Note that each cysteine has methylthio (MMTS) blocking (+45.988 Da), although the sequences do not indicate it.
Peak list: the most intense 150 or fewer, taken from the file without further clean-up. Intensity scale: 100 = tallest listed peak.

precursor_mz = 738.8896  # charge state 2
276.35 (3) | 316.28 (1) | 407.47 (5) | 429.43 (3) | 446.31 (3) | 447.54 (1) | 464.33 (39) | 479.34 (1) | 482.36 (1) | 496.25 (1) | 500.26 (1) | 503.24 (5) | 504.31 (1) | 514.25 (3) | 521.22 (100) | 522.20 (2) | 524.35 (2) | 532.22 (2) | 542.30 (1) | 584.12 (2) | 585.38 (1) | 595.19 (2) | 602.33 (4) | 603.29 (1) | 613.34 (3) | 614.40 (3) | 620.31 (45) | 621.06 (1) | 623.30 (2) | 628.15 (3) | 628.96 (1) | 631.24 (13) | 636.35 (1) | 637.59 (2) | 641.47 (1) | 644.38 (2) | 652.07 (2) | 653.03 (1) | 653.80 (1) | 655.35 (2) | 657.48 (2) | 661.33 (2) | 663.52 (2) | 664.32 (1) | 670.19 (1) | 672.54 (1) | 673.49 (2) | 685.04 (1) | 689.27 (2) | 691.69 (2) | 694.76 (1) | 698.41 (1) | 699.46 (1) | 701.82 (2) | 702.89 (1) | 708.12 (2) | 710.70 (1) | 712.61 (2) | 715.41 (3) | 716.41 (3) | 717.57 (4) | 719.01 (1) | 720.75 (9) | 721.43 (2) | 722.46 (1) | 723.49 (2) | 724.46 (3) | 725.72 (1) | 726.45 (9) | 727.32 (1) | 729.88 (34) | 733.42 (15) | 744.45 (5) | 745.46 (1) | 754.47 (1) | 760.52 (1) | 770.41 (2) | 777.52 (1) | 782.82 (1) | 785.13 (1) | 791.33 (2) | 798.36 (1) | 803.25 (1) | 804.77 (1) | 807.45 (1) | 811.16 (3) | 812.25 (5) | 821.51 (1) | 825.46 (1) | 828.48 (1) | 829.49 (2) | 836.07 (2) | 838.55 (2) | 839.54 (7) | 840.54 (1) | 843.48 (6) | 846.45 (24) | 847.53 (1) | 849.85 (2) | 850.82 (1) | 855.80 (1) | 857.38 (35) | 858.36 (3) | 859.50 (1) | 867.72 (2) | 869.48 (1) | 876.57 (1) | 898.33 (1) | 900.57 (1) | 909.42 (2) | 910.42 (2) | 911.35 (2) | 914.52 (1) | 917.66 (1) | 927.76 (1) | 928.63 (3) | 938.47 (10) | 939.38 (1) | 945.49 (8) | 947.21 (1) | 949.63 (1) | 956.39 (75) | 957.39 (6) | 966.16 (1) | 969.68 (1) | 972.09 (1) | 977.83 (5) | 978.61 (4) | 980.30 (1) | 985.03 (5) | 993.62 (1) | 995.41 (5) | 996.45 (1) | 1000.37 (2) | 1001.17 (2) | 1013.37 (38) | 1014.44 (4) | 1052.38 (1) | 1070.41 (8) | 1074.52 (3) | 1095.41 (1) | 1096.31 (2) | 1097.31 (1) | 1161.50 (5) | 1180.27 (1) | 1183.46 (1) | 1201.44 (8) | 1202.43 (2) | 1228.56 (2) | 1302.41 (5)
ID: SDISEVLLVGGMTR
Assignment confidence: high, 99%
Chemical formula: C62H109N17O22S
Error: -0.5 ppm
Intensity explained: 73%
Cleavages seen: 11 of 13
Order not fixed by the main ion series: S1-I3
Fragment ions: 521.22 -> y5, 956.39 -> b9, 620.31 -> y6, 464.33 -> y4, 1013.37 -> b10, 857.38 -> b8, 729.88 -> precursor-H2O 2+, 846.45 -> y8, 733.42 -> y7, 631.24 -> b6, 938.47 -> b9-H2O, 726.45 -> b7-H2O, 1070.41 -> b11, 1201.44 -> b12, 945.49 -> y9, 839.54 -> b8-H2O, 957.39 -> b9 isotope, 1161.50 -> y11, 1302.41 -> b13, 503.24 -> y5-H2O, 995.41 -> b10-H2O, 744.45 -> b7, 602.33 -> y6-H2O, 1014.44 -> b10 isotope, 613.34 -> b6-H2O, 715.41 -> y7-H2O, 858.36 -> b8 isotope, 514.25 -> b5-H2O, 1074.52 -> y10, 446.31 -> y4-H2O, 522.20 -> y5 isotope, 1202.43 -> b12 isotope, 603.29 -> y6-H2O isotope, 840.54 -> b8-H2O isotope, 504.31 -> y5-H2O isotope, 727.32 -> b7-H2O isotope, 745.46 -> b7 isotope, 847.53 -> y8 isotope, 939.38 -> b9-H2O isotope, 996.45 -> b10-H2O isotope

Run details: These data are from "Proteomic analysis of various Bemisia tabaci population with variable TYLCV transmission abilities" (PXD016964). The analysed material came from Bemisia tabaci. Experimental condition: material: whole adult insects; medium: cotton seedlings. Digestion protease: trypsin. The experiment used LTQ Orbitrap Velos as its mass spectrometer. Fragment m/z values are accurate only to about 0.5.